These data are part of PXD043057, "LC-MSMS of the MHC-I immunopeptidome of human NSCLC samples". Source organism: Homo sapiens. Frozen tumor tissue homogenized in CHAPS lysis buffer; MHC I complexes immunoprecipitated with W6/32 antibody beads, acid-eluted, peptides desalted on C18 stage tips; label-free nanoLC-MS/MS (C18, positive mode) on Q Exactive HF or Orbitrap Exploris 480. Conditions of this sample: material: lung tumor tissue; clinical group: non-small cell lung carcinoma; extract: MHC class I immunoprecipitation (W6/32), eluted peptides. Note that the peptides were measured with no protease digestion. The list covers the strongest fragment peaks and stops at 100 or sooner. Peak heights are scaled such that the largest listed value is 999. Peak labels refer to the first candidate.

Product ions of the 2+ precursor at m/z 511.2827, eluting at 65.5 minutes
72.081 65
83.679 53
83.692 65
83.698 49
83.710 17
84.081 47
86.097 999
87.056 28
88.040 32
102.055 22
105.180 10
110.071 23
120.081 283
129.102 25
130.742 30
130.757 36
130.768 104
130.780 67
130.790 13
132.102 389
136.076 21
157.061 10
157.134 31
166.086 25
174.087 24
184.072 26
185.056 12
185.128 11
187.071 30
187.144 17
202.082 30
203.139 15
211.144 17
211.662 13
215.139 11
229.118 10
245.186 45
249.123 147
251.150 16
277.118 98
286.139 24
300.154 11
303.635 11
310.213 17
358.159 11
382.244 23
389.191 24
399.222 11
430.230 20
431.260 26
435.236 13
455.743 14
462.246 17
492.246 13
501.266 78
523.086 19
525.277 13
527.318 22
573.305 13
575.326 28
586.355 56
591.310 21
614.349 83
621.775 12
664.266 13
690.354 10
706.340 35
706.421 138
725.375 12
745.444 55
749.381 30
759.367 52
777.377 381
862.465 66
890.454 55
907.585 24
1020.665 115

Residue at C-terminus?
Leucine or isoleucine (L/I).

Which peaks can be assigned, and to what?
72.081: imm. V | 84.081: imm. K-NH3 | 86.097: imm. L/I | 88.040: imm. D | 102.055: imm. E | 120.081: imm. F | 132.102: y1 | 157.134: int. AI-CO | 185.128: int. AI | 187.071: int. DA | 245.186: y2 | 249.123: a2 | 277.118: b2 | 286.139: int. VDA | 300.154: int. DAI | 389.191: b7++ | 399.222: int. VDAI | 430.230: int. SKVD | 492.246: b4 | 573.305: b5-H2O | 591.310: b5 | 706.340: b6 | 745.444: y7 | 749.381: a7 | 759.367: b7-H2O | 777.377: b7 | 862.465: a8 | 890.454: b8

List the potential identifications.
1) FESKVDAIL (confidence 0.99)

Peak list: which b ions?
b2, b4, b5, b6, b7 and b8.